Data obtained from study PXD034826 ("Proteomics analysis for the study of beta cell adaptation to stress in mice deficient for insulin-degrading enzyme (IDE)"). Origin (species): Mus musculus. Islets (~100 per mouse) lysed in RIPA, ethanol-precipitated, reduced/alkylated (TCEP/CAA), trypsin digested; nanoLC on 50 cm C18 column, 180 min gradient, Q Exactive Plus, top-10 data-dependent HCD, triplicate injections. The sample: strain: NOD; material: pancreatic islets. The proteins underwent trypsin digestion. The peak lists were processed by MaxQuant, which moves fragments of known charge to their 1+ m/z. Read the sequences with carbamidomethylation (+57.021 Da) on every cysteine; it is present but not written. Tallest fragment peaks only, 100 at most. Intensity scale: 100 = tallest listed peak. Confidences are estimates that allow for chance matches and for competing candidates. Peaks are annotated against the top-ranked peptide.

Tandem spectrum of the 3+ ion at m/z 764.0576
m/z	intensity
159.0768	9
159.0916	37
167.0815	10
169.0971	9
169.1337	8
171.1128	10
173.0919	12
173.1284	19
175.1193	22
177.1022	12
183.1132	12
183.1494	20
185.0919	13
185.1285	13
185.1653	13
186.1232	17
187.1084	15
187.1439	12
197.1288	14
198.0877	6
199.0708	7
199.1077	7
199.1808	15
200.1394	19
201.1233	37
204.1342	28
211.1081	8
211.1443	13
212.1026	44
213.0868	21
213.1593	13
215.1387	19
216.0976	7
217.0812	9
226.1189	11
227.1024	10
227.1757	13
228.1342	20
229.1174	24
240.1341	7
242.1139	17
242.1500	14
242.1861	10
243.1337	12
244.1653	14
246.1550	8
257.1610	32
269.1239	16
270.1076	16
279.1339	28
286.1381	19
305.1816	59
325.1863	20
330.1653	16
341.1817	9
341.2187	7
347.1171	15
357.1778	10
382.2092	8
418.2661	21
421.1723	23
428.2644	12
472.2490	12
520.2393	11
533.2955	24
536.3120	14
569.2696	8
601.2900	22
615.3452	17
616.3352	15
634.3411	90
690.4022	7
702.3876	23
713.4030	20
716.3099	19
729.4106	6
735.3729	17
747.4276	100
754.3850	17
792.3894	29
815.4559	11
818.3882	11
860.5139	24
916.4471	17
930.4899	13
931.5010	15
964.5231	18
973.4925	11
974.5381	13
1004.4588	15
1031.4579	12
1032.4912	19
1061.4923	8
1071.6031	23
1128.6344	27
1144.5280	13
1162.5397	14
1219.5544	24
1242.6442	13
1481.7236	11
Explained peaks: none
Top hit: no reliable match
Neutral mass: 2289.151 Da